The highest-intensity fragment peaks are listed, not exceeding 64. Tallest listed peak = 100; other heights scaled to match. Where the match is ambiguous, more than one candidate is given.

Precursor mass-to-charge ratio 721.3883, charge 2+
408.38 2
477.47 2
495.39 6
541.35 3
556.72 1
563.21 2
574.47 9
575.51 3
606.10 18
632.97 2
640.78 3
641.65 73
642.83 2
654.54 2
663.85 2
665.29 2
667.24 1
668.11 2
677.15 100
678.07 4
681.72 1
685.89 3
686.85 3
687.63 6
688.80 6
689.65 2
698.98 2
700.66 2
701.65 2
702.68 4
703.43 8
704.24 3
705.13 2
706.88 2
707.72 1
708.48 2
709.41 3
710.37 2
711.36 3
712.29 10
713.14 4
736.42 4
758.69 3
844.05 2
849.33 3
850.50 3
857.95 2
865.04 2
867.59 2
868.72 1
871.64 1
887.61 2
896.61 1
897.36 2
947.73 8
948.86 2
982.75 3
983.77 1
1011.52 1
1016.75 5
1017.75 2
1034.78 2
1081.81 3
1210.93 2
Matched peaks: 850.50 = y9, 947.73 = y10 +P, 408.38 = b5, 495.39 = b6 +S, 982.75 = b11, 1081.81 = b12 +V, 541.35 = y6-18, 1016.75 = y11-18, 574.47 = b7-18, 712.29 = precursor-18^2, 575.51 = b7-18 M+1, 948.86 = y10 M+1, 983.77 = b11 M+1, 1017.75 = y11-18 M+1
Proposed peptides: {"APPAASPPPPVVEAAA": 0.90}
Cleavages seen: 5 of 15; Stretches of unproven order: A1-A5, P8-V11, E13-A16

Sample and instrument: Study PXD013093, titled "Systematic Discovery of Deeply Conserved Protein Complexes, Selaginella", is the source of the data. The sample is from Selaginella moellendorffii. Recorded for this sample: run type: fraction series; material: green tissue; extract: native protein extract, size exclusion chromatography; fraction: SEC fraction 05. Enzyme used for proteolysis: trypsin. MS used: Orbitrap Fusion Lumos. The fragment scans are low resolution (about ±0.5 m/z).